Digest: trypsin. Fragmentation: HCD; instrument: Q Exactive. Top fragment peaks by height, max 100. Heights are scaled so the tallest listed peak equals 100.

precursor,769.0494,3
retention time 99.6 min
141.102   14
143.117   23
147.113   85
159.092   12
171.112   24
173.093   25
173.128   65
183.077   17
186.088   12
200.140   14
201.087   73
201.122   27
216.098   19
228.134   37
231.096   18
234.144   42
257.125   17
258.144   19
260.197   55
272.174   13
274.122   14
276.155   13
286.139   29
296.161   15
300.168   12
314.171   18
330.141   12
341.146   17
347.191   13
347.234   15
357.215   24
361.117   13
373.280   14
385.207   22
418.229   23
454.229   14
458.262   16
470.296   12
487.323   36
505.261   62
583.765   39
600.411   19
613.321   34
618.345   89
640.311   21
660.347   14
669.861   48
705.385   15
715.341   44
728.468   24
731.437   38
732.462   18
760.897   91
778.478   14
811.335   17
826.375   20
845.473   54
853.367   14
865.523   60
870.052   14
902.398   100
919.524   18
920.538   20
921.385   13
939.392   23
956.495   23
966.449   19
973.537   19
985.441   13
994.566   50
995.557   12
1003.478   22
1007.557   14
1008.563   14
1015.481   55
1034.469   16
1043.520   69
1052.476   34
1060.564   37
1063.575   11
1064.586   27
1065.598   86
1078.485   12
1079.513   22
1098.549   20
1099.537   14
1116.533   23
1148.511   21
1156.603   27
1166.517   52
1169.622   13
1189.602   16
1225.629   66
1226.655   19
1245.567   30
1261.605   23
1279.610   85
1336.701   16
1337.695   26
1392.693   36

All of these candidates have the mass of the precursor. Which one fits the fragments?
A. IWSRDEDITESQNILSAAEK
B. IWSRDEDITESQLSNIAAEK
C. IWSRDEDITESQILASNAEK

IWSRDEDITESQNILSAAEK, listed as A. b and y ions matched: 17 for A, 14 for B and 13 for C.

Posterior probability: 99%
Peak annotations: 147.113 is y(1), 276.155 is y(2), 347.191 is y(3), 418.229 is y(4), 505.261 is y(5), 618.345 is y(6), 731.437 is y(7), 845.473 is y(8), 973.537 is y(9), 1060.564 is y(10), 1189.602 is y(11), 640.311 is y(17)(3+), 1003.478 is y(18)(2+), 300.168 is b(2), 902.398 is b(7), 1015.481 is b(8), 1116.533 is b(9), 1245.567 is b(10), 258.144 is y(2)-H2O, 357.215 is y(7)-H2O(2+), 956.495 is y(9)-NH3, 272.174 is a(2), 330.141 is int. SQN, 159.092 is imm. W